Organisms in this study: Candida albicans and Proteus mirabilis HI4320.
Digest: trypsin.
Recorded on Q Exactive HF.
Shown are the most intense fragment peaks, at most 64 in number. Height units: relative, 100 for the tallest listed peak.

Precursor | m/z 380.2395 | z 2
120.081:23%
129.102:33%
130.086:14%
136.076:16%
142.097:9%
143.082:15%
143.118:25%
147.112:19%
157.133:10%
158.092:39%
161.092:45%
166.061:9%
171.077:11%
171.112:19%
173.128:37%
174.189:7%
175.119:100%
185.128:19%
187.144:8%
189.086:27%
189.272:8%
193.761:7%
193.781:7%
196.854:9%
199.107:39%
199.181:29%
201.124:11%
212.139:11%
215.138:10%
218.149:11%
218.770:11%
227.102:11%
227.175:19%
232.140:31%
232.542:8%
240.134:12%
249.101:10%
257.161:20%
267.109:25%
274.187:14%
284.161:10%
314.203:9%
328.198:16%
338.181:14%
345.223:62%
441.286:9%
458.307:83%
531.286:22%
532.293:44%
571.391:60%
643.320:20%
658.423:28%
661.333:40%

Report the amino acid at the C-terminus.
R, that is, arginine.

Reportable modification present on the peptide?
No.

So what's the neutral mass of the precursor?
Neutral mass = 2 × (m/z − 1.00728) = 758.464 Da.

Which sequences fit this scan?
TSLIAVR 99%

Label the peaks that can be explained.
143.118 is AV-CO internal, 157.133 is IA-CO internal, 158.092 is y1-NH3, 161.092 is a2, 171.077 is b2-H2O, 171.112 is AV internal, 173.128 is SL-CO internal, 175.119 is y1, 185.128 is IA internal, 189.086 is b2, 199.181 is LI-CO internal, 201.124 is SL internal, 227.175 is LI internal, 257.161 is y2-NH3, 274.187 is y2, 284.161 is b3-H2O, 328.198 is y3-NH3, 345.223 is y3, 458.307 is y4, 571.391 is y5, 658.423 is y6

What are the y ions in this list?
y1, y2, y3, y4, y5 and y6.